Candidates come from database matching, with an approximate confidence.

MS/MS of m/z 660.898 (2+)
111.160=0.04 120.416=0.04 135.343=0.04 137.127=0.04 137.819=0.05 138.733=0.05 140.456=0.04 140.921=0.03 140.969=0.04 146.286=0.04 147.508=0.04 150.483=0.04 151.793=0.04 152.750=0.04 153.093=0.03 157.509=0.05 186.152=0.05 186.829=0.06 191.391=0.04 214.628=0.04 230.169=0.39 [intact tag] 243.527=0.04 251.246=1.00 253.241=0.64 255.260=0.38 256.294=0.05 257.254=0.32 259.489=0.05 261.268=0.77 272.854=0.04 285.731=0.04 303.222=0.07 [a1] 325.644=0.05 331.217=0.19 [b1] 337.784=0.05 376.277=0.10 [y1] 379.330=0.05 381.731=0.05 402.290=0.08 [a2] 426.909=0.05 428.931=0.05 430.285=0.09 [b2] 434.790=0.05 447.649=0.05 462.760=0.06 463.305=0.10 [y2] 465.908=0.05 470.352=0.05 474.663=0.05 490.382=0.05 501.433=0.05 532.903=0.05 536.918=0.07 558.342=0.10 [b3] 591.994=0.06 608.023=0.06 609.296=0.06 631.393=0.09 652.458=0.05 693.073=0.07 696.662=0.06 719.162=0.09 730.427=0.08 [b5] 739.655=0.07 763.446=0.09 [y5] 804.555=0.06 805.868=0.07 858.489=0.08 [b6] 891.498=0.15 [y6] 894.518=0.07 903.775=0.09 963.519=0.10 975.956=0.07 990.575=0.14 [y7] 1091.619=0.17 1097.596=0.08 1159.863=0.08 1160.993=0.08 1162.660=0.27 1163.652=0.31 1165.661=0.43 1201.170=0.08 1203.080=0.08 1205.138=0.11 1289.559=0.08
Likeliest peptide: (tmt)-TVQTAQSK(tmt)
Est. probability: 90%
Modified residues: a TMT 6/10/11-plex tag on the N-terminus and a TMT 6/10/11-plex tag on K8
Cleavages seen: 6 of 7
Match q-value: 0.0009
Species: Mytilus galloprovincialis
Precursor neutral mass: 1319.781 Da

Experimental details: The specimen is from Mytilus galloprovincialis. Sample details: run type: fraction series; material: gills; mixed conditions: control, solvent control (acetone) and TDCPP 10 µg/L at 7 and 28 days; extract: high pH reversed-phase peptide fraction; fraction: fraction 5. Protease used: trypsin. Spectra from LTQ Orbitrap Elite.